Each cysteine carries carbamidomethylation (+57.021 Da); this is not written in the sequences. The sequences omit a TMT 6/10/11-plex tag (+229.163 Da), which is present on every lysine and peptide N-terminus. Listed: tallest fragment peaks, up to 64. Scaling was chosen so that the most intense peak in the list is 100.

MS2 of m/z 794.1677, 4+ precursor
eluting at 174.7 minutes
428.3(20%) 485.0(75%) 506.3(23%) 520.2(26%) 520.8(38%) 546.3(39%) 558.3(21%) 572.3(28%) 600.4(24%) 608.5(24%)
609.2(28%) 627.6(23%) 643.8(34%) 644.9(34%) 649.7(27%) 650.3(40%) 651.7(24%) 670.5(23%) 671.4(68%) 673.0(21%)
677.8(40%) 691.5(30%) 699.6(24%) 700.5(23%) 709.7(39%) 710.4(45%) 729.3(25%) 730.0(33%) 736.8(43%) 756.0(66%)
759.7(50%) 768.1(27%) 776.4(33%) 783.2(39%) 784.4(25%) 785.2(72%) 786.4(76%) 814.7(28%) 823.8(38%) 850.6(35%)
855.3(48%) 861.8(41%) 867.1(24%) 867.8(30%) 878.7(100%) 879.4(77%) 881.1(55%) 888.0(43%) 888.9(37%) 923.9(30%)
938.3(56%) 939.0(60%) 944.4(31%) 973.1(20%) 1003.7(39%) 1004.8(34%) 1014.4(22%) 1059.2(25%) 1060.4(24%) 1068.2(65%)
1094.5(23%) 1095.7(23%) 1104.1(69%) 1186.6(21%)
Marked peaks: 546.3 y3 +VAK | 608.5 y9++ | 823.8 y13++ | 888.0 y14++ +E | 938.3 y15++ +T | 1068.2 y17++ +QM | 600.4 b4 | 671.4 b5 +A | 855.3 b7 +LA | 944.4 b16++ | 1059.2 y17-H2O++ | 1186.6 y20-H2O++ | 572.3 a4
Likeliest peptide: GEAIALAIAQMTEQ[+0.9840]VMATCDHGVVAK
Conf.: fair, 75%
Other candidates: none in contention
Neutral mass: 3172.642 Da

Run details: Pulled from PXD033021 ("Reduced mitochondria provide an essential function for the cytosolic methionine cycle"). Taxon: Paratrimastix pyriformis. The sample: material: cells; tmt channels: differential centrifugation subcellular fractions (LOPIT). The proteins underwent trypsin digestion. MS2 spectra: CID, acquired on Orbitrap Fusion. Fragment masses are of low resolution, good to about 0.5 m/z.